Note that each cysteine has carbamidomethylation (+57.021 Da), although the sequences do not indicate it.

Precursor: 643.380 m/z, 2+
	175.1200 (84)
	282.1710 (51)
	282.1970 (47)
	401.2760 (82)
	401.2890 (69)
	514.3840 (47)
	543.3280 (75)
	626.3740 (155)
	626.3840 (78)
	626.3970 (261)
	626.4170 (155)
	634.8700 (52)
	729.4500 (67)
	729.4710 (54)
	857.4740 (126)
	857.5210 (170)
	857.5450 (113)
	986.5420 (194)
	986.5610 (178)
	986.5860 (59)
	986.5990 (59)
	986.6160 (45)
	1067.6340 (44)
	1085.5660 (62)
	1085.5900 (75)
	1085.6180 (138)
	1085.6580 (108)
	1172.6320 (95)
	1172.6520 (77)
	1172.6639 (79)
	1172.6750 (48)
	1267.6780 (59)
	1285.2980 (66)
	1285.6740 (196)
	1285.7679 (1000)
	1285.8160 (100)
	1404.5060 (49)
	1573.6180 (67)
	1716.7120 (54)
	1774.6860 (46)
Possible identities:
* ISVEQNTLIIR - very high
Chemical formula: C56H100N16O18; Monoisotopic mass: 1284.7402 Da; Intensity explained: 21%; Observed mass: 1284.745 Da; Order not fixed by the main ion series: N6-L8
Interpreted peaks:
y1: 175.1200
y3: 401.2890
y9(2+): 543.3280
precursor-17(2+): 634.8700
y6: 729.4710
y7: 857.5210
y8: 986.5610
y9-18: 1067.6340
y9: 1085.6180
y10: 1172.6639

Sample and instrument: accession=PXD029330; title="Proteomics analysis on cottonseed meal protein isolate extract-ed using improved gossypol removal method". Sample origin: Gossypium hirsutum. Sample details: material: cottonseed meal protein isolate; treatment: gossypol removal (phosphoric acid in ethanol). The enzyme used for digestion was trypsin. The instrument was TripleTOF 6600.